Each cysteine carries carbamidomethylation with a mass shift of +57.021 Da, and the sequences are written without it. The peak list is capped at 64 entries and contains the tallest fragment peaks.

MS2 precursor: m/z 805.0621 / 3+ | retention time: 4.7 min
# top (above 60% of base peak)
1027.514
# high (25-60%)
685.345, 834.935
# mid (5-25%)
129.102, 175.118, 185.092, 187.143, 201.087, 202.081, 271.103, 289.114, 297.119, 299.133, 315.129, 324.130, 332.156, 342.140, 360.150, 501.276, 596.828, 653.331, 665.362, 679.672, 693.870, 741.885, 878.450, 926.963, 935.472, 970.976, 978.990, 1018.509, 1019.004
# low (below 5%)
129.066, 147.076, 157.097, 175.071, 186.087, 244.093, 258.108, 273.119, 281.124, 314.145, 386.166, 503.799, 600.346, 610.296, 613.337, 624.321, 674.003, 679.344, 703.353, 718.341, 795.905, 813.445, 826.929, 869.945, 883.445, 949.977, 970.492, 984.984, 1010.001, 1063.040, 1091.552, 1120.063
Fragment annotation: internal GA at 129.066, a2 at 147.076, internal PS-28 at 157.097, b2 at 175.071, y1 at 175.118, internal PS at 185.092, internal QG at 186.087, internal SN at 202.081, b4-18 at 271.103, internal SGGA at 273.119, internal PSN-18 at 281.124, b4 at 289.114, internal PSN at 299.133, internal HGE at 324.130, a5 at 332.156, b5-18 at 342.140, b5 at 360.150, internal PSNS at 386.166, y4 at 501.276, y8^2 at 503.799, y10^2 at 596.828, y5 at 600.346, y11^2 at 665.362, y12^2 at 693.870, y15^2 at 834.935, y16-17^2 at 869.945, y16^2 at 878.450, y17-17^2 at 926.963, y17^2 at 935.472, y18^2 at 978.990, y19-18^2 at 1018.509, y19-17^2 at 1019.004, y19^2 at 1027.514, y20^2 at 1063.040, y21^2 at 1091.552, y22^2 at 1120.063
Putative peptide: SSGGAPSNSGPQGHGEIHRVPTQR
Estimated probability: 99%
Monoisotopic mass: 2412.1643 Da
Matched intensity: 71%
Protein: Protein FAM162B (FAM162B, Q5T6X4)
Species: Homo sapiens
Neutral mass: 2412.164 Da

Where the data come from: The sample analysed here came from Homo sapiens. The sample: clinical group: histologically normal; time: fetal; material: heart; extract: basic reversed-phase peptide fractionation; method: basic reversed-phase fractionation, LTQ Orbitrap Elite; fraction: 07. Precursors were fragmented using HCD.